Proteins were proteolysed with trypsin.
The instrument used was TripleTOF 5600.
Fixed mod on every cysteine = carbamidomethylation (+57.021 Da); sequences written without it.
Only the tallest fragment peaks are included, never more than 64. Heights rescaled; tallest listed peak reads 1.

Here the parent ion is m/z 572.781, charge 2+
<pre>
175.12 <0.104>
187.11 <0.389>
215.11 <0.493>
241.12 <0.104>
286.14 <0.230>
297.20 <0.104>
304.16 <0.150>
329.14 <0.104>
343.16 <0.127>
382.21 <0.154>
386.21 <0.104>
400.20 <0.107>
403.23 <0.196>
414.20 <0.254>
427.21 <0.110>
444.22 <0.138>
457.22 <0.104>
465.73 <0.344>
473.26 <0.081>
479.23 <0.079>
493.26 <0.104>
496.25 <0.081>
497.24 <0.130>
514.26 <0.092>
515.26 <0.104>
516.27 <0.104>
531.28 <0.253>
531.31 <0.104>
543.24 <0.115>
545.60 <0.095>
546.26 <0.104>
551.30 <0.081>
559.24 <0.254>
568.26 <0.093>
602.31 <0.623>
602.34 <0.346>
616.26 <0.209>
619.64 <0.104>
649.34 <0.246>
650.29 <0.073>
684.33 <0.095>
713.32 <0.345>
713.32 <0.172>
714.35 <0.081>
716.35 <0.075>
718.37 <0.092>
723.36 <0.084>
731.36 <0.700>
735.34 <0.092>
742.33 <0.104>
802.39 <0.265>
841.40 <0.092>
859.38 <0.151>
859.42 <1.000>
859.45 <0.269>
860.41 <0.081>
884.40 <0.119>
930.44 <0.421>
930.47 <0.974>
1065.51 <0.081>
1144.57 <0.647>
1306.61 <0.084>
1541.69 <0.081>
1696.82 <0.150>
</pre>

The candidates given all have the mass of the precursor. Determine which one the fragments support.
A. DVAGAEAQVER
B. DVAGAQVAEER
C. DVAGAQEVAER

Option A: DVAGAEAQVER. Matched ions (b and y): 17 for A, 12 for B and 12 for C.

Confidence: 99%
Fragment ions: y1 175.12, a2 187.11, b2 215.11, b3 286.14, y2 304.16, int EAQ 329.14, b4 343.16, y3-NH3 386.21, y3 403.23, b5 414.20, y9-NH3++ 457.22, y9++ 465.73, y4-NH3 514.26, y4 531.28, b6 543.24, y5 602.34, y6-NH3 714.35, y6 731.36, b8 742.33, y7 802.39, b9 841.40, y8 859.42, y9 930.47